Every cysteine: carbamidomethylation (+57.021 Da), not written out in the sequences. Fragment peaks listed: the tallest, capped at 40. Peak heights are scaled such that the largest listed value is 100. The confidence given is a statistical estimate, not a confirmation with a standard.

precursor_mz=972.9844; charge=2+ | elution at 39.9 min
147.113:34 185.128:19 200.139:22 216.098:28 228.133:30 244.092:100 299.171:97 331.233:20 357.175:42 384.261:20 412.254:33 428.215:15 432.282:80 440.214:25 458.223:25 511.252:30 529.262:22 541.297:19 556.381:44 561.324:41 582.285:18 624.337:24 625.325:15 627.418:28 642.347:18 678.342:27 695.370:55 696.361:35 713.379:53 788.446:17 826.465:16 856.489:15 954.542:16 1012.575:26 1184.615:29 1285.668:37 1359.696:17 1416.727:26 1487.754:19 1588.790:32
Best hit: NEITAMTGDGVNDAPALKK, high
Modifications: none | Formula: C81H137N23O30S | Calculated monoisotopic mass: 1943.9622 Da | Intensity explained: 46% | Species: Homo sapiens | Precursor neutral mass: 1943.954 Da | Order taken from the database: N1-E2, G8-D9, G10-V11, N12-D13, P15-K18
Fragment assignments: 244.092 -> b2; 556.381 -> y5; 357.175 -> b3; 1285.668 -> y13; 147.113 -> y1; 1588.790 -> y16; 511.252 -> b5-H2O; 1184.615 -> y12; 216.098 -> a2; 627.418 -> y6; 1416.727 -> y14; 1012.575 -> y10; 440.214 -> b4-H2O; 458.223 -> b4; 529.262 -> b5; 1487.754 -> y15; 185.128 -> int AL; 856.489 -> y8

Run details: organism=Homo sapiens. Sample conditions: clinical group: rheumatoid arthritis; material: CD14+ monocytes; treatment: tocilizumab; time: 4 months; method: LC-MS/MS Q Exactive. The technique used to fragment the peptides was HCD.